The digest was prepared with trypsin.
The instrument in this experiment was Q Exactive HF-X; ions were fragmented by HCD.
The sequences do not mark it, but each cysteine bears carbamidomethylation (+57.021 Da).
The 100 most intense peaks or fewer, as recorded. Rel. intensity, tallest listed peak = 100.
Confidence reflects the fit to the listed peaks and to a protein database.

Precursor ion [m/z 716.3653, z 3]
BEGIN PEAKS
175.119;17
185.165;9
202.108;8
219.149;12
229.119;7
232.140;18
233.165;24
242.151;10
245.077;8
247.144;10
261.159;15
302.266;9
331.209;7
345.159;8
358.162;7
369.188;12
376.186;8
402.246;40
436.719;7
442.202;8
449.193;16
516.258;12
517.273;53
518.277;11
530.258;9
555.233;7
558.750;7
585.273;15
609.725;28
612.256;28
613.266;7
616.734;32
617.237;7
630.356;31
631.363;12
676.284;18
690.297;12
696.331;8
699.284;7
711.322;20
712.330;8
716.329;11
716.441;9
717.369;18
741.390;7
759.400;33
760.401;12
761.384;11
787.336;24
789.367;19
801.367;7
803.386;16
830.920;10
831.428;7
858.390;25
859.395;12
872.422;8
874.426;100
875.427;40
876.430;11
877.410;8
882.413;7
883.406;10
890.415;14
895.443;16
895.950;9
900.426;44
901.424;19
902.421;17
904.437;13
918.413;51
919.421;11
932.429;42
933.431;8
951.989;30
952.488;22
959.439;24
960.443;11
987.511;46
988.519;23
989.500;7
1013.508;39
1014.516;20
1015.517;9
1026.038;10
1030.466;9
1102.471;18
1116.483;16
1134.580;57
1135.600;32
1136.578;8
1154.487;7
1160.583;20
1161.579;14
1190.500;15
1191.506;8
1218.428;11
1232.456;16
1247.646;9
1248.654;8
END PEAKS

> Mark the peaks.
175.119 y1; 232.140 y2; 331.209 y3; 402.246 y4; 517.273 y5; 630.356 y6; 759.400 y7; 874.426 y8; 987.511 y9; 1134.580 y10; 530.258 b5; 787.336 b7; 900.426 b8; 1013.508 b9; 1160.583 b10; 741.390 y7-H2O; 882.413 b8-H2O; 883.406 b8-NH3; 442.202 b8-NH3(2+); 358.162 int IDE; 376.186 int FID; 518.277 y5 iso1; 631.363 y6 iso1; 760.401 y7 iso1; 875.427 y8 iso1; 876.430 y8 iso2; 901.424 b8 iso1; 902.421 b8 iso2; 988.519 y9 iso1; 1014.516 b9 iso1; 1015.517 b9 iso2; 1161.579 b10 iso1

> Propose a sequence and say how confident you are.
  AKENSPCIIFIDEIDAVGR (99%)

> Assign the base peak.
You are looking at y8 at m/z 874.426, which corresponds to the last 8 residues (DEIDAVGR), charge 1+.

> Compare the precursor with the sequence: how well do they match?
Calculated m/z: 716.3649; error: +0.6 ppm.

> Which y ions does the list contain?
y1, y2, y3, y4, y5, y6, y7, y8, y9 and y10.

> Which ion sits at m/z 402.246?
The peak at m/z 402.246 is assigned to y4, which represents the last 4 residues (AVGR), charge 1+.